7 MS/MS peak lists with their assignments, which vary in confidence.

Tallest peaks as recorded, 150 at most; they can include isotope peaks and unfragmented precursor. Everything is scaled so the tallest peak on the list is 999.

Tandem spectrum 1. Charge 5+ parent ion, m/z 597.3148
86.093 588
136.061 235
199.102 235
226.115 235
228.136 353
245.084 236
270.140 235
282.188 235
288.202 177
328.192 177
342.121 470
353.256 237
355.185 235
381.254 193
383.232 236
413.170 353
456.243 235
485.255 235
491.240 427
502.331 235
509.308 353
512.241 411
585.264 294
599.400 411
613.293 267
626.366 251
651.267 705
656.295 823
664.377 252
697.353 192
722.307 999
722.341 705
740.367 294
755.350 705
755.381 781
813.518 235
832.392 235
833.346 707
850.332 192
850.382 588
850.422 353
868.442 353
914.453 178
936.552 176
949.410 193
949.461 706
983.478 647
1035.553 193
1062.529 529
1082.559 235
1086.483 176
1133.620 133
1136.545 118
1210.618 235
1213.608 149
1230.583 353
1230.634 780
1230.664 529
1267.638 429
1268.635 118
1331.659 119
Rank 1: DKPEDAVLDVQGIATVTPAIVQAC[+57.0215]TQDK [0.90]
Modifications: carbamidomethylation on C24 | Molecular formula: C127H212N34O46S | Theoretical neutral mass: 2981.5016 Da
Peaks accounted for: y4 = 491.240; y5 = 651.267; y6 = 722.307; y7 = 850.382; y8 = 949.461; y9 = 1062.529; y11 = 1230.634; y12 = 1331.659; b5 = 585.264; b6 = 656.295; b7 = 755.350; b8 = 868.442; b9 = 983.478; b10 = 1082.559; b11 = 1210.618; b12 = 1267.638; y7-NH3 = 833.346; y11-NH3 = 1213.608; b2-H2O = 226.115; b8-H2O = 850.422; VQ internal = 228.136; PAIV internal = 381.254; TPAI internal = 383.232; PEDA internal = 413.170; PAIVQ internal = 509.308; PEDAV internal = 512.241; b12 iso1 = 1268.635

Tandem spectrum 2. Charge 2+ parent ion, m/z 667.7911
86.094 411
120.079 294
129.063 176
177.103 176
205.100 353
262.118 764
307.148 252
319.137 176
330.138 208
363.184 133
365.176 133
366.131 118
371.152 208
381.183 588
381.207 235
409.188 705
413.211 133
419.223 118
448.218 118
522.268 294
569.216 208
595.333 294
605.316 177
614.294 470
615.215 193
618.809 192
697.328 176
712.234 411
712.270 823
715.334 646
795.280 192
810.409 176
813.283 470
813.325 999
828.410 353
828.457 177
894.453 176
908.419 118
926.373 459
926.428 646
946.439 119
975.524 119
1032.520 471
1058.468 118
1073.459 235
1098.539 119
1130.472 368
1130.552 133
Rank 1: GFGFITPEDGS[+79.9663]K [0.70] / GFGFIT[+79.9663]PEDGSK [0.20]
These differ only in where the modification sits.
Peaks accounted for for the first candidate: y8 = 926.373; y9 = 1073.459; y10 = 1130.472; b2 = 205.100; b3 = 262.118; b4 = 409.188; b5 = 522.268; y7-H3PO4 = 715.334; y7-H2O = 795.280; y8-H3PO4 = 828.410; y10-H3PO4 = 1032.520; b6-H2O = 605.316; b9-H2O = 946.439; a2 = 177.103; precursor-H3PO4(2+) = 618.809; Imm-L/I = 86.094; Imm-F = 120.079

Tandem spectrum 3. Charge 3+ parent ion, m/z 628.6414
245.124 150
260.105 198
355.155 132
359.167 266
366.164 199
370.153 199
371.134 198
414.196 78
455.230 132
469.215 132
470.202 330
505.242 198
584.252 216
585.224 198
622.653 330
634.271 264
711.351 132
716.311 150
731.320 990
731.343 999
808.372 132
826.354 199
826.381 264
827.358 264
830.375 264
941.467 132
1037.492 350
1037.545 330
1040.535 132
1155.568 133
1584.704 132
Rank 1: QMQVGGKDPLVPEENDK [0.90]
Modifications: none | Molecular formula: C79H130N22O29S | Theoretical neutral mass: 1882.9095 Da
Peaks accounted for: y5 = 634.271; y6 = 731.320; y6(2+) = 366.164; y7 = 830.375; y9 = 1040.535; y10 = 1155.568; b2 = 260.105; b9 = 941.467; b3-H2O = 370.153; b3-NH3 = 371.134; b4-H2O = 469.215; b4-NH3 = 470.202; b6-NH3 = 584.252; b7-H2O = 711.351; b8-H2O = 826.381; b8-NH3 = 827.358; b8-NH3(2+) = 414.196; b10-NH3 = 1037.492; precursor-H2O(3+) = 622.653

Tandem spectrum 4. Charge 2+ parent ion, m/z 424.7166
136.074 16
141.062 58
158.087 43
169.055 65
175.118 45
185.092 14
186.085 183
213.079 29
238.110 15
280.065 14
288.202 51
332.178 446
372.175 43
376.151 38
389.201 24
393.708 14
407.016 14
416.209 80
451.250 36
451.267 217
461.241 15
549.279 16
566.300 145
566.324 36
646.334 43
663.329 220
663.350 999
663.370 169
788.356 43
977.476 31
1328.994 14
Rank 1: ANPDYLR [0.99]
Modifications: none | Molecular formula: C37H57N11O12 | Theoretical neutral mass: 847.4188 Da
Peaks accounted for: y1 = 175.118; y2 = 288.202; y3 = 451.267; y4 = 566.300; y5 = 663.350; y5(2+) = 332.178; y6(2+) = 389.201; b2 = 186.085; y4-NH3 = 549.279; y5-NH3 = 646.334; precursor-NH3(2+) = 416.209; PDY internal = 376.151; Imm-Y = 136.074

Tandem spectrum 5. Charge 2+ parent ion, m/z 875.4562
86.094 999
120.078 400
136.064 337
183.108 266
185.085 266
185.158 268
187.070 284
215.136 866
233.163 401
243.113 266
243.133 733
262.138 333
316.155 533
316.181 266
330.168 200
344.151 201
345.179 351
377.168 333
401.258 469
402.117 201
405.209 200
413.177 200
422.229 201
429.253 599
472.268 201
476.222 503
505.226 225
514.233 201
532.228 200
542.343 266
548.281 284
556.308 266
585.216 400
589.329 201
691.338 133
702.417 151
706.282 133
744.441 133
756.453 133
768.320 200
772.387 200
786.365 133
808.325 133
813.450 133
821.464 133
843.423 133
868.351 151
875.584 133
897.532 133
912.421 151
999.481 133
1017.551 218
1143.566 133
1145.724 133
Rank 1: IEVEDFPAFILVDDK [0.90]
Modifications: none | Molecular formula: C82H124N16O26 | Theoretical neutral mass: 1748.8873 Da
Peaks accounted for: y2 = 262.138; y3 = 377.168; y5 = 589.329; y9 = 1017.551; b2 = 243.133; b10-H2O = 1143.566; a2 = 215.136; Imm-L/I = 86.094; Imm-F = 120.078

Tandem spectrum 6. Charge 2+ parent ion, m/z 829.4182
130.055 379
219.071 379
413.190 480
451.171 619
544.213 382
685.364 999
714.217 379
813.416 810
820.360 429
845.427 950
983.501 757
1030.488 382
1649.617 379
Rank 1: DDLSMIAVQGPNAQAK [0.60] / something else [0.40]
Peaks accounted for: y7 = 685.364; y8 = 813.416; b10 = 1030.488; b5-H2O = 544.213

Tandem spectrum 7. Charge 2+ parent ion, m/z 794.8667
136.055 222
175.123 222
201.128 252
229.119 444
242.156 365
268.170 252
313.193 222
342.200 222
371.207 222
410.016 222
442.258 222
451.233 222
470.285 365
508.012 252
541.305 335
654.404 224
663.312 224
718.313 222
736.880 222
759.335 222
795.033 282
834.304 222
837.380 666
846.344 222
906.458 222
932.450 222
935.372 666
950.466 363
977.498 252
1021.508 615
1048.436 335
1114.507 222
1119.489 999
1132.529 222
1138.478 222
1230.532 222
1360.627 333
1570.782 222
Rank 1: VELQALTT[+79.9663]SDFER [0.55] / VELQALTTS[+79.9663]DFER [0.40]
These differ only in where the modification sits.
Peaks accounted for for the first candidate: y1 = 175.123; y3 = 451.233; y6 = 834.304; y7 = 935.372; y8 = 1048.436; y9 = 1119.489; y11 = 1360.627; b2 = 229.119; b3 = 342.200; b5 = 541.305; y7-H3PO4 = 837.380; y8-H3PO4 = 950.466; y9-H3PO4 = 1021.508; y10-NH3 = 1230.532; a2 = 201.128

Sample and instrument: The analysed material came from Escherichia coli. Proteolytic enzyme: trypsin. Instrument = TripleTOF 5600.